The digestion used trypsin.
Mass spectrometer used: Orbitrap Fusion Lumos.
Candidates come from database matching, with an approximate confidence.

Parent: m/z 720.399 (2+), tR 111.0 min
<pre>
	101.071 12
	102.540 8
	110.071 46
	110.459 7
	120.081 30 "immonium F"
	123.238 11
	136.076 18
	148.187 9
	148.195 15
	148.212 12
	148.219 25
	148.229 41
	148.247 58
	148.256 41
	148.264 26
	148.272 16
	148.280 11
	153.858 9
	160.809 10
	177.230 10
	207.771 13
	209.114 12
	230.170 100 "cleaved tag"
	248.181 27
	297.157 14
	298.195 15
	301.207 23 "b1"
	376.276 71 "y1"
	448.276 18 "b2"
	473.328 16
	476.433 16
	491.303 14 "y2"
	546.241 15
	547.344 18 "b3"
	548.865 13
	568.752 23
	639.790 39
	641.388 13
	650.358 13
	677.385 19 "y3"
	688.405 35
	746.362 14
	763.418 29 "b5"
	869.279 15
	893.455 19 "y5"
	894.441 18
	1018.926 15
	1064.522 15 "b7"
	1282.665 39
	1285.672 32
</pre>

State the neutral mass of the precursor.
Mass (neutral) 1438.783 Da, computed as (m/z − 1.00728) × 2.

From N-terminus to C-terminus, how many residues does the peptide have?
Length: 8 residues.

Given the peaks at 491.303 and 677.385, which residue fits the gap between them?
Measured gap 186.082 versus residue mass 186.079: a match to tryptophan (W).

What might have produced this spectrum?
[TMT6plex]-AFVTDWDK[TMT6plex] [99%]

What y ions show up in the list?
y1, y2, y3 and y5.

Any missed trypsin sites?
Count: 0.